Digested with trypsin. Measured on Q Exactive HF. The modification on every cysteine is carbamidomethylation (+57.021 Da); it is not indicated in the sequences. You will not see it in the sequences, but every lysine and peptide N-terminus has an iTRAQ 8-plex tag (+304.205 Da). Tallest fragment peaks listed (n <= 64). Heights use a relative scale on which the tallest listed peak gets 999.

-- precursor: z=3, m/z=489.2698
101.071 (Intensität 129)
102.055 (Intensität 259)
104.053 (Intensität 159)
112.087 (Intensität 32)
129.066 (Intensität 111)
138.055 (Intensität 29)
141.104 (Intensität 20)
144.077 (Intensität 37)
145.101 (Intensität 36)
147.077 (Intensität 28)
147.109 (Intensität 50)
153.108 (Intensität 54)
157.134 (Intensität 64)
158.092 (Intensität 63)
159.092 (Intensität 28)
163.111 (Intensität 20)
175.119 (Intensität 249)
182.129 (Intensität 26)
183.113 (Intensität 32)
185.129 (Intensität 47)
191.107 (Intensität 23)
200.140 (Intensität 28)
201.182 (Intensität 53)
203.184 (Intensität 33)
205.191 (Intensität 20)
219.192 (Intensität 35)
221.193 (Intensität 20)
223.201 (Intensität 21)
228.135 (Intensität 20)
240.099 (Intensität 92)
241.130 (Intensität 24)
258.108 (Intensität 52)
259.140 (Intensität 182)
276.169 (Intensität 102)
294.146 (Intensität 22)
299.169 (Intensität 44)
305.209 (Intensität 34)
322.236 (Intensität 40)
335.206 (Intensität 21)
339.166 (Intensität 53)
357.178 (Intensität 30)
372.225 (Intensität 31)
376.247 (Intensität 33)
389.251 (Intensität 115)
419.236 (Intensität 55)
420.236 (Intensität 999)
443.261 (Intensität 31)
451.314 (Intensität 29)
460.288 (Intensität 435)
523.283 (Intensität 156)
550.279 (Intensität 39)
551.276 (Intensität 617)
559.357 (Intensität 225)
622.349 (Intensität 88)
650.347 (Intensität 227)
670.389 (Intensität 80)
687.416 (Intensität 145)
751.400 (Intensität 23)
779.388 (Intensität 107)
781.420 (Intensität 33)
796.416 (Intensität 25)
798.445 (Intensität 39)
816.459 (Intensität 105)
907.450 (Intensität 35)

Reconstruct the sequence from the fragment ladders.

Precursor neutral mass is 1464.788 Da (m/z 489.2698, charge state 3+).

With water plus a proton (19.018) as the starting point, the y ladder from the C-terminus reads:
y1 175.119: +156.101 = R
y2 276.169: +101.050 = T
y3 389.251: +113.082 = L/I
y4 460.288: +71.037 = A
y5 559.357: +99.069 = V
y6 687.416: +128.059 = Q
y7 816.459: +129.043 = E
The gap from the last y ion to the whole peptide (MH+) is 649.34, which corresponds to an open gap

From a start of one proton (1.007), the b ions read from the N-terminal end:
b1 420.236: +419.229 = D with the terminal +304.21
b2 551.276: +131.040 = M
b3 650.347: +99.071 = V
b4 779.388: +129.041 = E
b5 907.450: +128.062 = Q

The matching sequence is DMVEQVAITR, which has a calculated mass of 1464.791 Da. These steps cannot tell L from I.

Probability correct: 0.99
Annotated peaks: 420.236: b1; 551.276: b2; 460.288: y4; 102.055: Imm-E; 175.119: y1; 650.347: b3; 559.357: y5; 259.140: y2-NH3; 104.053: Imm-M; 523.283: a2; 687.416: y6; 101.071: Imm-Q; 389.251: y3; 779.388: b4; 816.459: y7; 276.169: y2; 240.099: int(EQ-H2O); 622.349: a3; 670.389: y6-NH3; 157.134: int(AI-CO); 158.092: y1-NH3; 339.166: int(VEQ-H2O); 258.108: int(EQ); 185.129: int(AI); 299.169: int(QVA); 798.445: y7-H2O; 907.450: b5; 112.087: Imm-R-NH3; 372.225: y3-NH3; 443.261: y4-NH3; 357.178: int(VEQ); 200.140: int(QV-CO); 751.400: a4; 335.206: y6-H2O^2; 228.135: int(QV)